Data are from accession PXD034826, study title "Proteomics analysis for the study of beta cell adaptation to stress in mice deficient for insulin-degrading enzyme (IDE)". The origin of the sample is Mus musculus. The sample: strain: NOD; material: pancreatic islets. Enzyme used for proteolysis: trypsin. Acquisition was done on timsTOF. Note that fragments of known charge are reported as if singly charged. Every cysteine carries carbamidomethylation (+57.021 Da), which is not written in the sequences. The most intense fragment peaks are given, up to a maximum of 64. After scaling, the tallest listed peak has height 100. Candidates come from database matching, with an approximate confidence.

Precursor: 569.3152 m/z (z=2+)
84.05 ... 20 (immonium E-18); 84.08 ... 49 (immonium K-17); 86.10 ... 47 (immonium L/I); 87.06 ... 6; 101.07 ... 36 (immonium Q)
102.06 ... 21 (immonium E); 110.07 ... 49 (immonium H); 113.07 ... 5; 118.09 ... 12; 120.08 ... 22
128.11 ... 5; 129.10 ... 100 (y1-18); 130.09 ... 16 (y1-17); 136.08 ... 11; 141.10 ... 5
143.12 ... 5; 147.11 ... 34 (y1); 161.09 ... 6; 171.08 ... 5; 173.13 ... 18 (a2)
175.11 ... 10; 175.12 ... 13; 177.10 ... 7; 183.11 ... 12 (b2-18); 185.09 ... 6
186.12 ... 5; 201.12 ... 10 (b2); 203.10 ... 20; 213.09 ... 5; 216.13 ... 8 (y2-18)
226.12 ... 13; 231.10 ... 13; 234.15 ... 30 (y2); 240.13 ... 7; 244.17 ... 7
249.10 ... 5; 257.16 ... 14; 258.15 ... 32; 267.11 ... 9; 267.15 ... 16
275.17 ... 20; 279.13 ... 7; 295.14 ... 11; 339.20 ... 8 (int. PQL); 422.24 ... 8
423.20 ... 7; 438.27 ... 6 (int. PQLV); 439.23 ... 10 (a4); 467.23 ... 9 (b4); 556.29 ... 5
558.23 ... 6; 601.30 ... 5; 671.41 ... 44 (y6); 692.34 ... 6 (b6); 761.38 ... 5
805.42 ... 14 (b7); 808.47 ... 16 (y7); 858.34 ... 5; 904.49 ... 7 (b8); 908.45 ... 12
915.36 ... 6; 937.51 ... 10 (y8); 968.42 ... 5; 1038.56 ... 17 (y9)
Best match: VTEHPQLVSK
ID confidence: 99%
Formula: C50H84N14O16; Precursor error: -2.7 ppm; Matched intensity: 62%; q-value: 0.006; Protein: Carboxypeptidase A1 (Cpa1, Q7TPZ8); Protein's organism: Mus musculus; Observed mass: 1136.616 Da; Order not shown by the fragments: P5-Q6